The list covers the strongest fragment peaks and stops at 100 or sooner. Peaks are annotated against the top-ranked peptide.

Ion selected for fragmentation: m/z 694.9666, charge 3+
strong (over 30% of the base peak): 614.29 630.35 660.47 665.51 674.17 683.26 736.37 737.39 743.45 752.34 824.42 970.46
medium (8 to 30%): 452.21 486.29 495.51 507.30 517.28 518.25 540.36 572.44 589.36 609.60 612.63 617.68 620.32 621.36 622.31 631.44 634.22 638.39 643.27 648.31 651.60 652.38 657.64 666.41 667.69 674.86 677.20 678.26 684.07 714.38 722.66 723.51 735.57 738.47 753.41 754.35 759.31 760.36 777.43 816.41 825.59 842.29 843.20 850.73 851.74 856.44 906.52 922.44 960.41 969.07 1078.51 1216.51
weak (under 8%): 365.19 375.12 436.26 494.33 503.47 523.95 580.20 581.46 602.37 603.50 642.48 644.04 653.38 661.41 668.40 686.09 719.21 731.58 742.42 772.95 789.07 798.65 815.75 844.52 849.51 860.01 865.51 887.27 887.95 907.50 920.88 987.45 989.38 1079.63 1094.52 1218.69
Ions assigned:
365.19: y3 +AM(ox)K
436.26: y4 +A
507.30: y5 +A
622.31: y6 +D
736.37: y7 +N
849.51: y8 +I
906.52: y9 +G
1078.51: y11 +GD
723.51: y14^2 +GFM(diox)
772.95: y15^2 +V
614.29: y18^3 +GHT
638.39: b6
842.29: b8 +GF
589.36: b11^2 +M(diox)GD
617.68: b12^2 +G
674.17: b13^2 +I
731.58: b14^2 +N
789.07: b15^2 +D
824.42: b16^2 +A
860.01: b17^2 +A
620.32: b6-18
987.45: b9-18
665.51: b13-18^2
737.39: y7 isotope
907.50: y9 isotope
1079.63: y11 isotope
Proposed peptide: ENGHTVGFM(diox)GDGINDAAAM(ox)K - 90%
Molecular formula: C84H131N25O33S2; Theoretical neutral mass: 2081.8783 Da; Matched intensity: 35%; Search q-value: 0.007; Order not fixed by the main ion series: E1-N2, G3-T5, G7-F8, G10-D11, A18-K20

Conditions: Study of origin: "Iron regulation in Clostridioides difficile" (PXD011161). Biological source: Clostridioides difficile 050-P50-2011. Conditions of this sample: material: cells (cytoplasmic proteome); genotype: wild type; treatment: high iron; dose: 15 µM iron; time: exponential growth phase; medium: Clostridium difficile minimal medium (CDMM). The sample was digested using trypsin. Instrument used: LTQ Orbitrap Elite. Fragmentation used: CID. The fragment scans are low resolution (about ±0.5 m/z).